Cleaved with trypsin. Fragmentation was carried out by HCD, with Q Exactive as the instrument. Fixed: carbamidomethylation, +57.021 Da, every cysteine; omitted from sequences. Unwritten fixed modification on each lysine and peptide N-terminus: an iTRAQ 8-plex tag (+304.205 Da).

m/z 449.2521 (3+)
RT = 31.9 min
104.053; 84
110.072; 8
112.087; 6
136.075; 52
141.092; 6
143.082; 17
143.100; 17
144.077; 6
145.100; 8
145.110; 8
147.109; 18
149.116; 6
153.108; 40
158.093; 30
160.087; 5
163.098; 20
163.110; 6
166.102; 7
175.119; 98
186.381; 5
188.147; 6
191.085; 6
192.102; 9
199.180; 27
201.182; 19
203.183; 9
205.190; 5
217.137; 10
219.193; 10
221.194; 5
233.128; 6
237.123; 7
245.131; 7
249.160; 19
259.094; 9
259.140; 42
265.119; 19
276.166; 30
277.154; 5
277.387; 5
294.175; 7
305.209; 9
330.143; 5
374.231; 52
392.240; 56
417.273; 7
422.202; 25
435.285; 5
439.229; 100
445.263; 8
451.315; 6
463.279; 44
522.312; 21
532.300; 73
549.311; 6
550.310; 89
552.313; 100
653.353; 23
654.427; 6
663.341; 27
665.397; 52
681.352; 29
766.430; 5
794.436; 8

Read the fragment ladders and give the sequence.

Charge 3+ and m/z 449.2521 put the neutral mass of the precursor at 1344.734 Da.

y series, C-terminal residue first, counted from water plus a proton (19.018):
y1 175.119: +156.101 = R
y2 276.166: +101.047 = T
y3 439.229: +163.063 = Y
y4 552.313: +113.084 = L/I
y5 665.397: +113.084 = L/I
Gap between the last y ion and the whole peptide (MH+): 680.34 = a gap (residues unknown)

b fragments, read from the N-terminus, starting with one proton (1.007):
b1 392.240: +391.233 = S with the terminal +304.21
b2 463.279: +71.039 = A
b3 550.310: +87.031 = S
b4 681.352: +131.042 = M
b5 794.436: +113.084 = L/I

Spectrum assigned to SASMLIYTR (calc. 1344.738 Da). These steps cannot tell L from I.

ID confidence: almost certain
Fragment assignments:
552.313	y4
439.229	y3
175.119	y1
550.310	b3
104.053	immonium M
532.300	b3-H2O
392.240	b1
665.397	y5
136.075	immonium Y
463.279	b2
259.140	y2-NH3
276.166	y2
158.093	y1-NH3
681.352	b4
663.341	b4-H2O
422.202	y3-NH3
653.353	a4
522.312	a3
265.119	internal-YT
249.160	internal-IY-CO
217.137	internal-ML-CO
305.209	cleaved tag
794.436	b5
237.123	internal-YT-CO
245.131	internal-ML
112.087	immonium R-NH3
435.285	a2
277.154	internal-IY